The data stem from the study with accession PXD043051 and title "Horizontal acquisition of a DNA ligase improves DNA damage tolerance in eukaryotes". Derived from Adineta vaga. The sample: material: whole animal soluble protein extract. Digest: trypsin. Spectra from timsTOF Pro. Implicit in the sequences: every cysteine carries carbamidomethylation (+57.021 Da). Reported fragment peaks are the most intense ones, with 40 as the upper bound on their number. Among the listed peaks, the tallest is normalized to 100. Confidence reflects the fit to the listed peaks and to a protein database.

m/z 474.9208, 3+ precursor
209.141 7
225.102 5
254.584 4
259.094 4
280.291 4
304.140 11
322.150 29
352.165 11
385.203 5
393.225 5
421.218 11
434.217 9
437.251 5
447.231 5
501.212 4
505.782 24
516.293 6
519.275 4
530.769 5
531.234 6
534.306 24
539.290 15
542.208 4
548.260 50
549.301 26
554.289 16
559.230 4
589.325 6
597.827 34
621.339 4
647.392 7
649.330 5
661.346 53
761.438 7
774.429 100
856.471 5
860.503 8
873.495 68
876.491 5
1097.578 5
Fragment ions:
434.217	y3
548.260	y4
661.346	y5
774.429	y6
873.495	y7
437.251	y7 2+
505.782	y8 2+
1097.578	y9
549.301	y9 2+
597.827	y10 2+
649.330	b6
531.234	y4-NH3
856.471	y7-NH3
621.339	a6
304.140	internal-PSH-H2O
322.150	internal-PSH
421.218	internal-PSHV
534.306	internal-PSHVL
647.392	internal-PSHVLI
Proposed peptide: DIPSHVLINVCR (confident, 99%)
Elemental formula: C61H103N19O18S; Intensity explained: 78%; Cleavages seen: 8 of 11; Observed mass: 1421.741 Da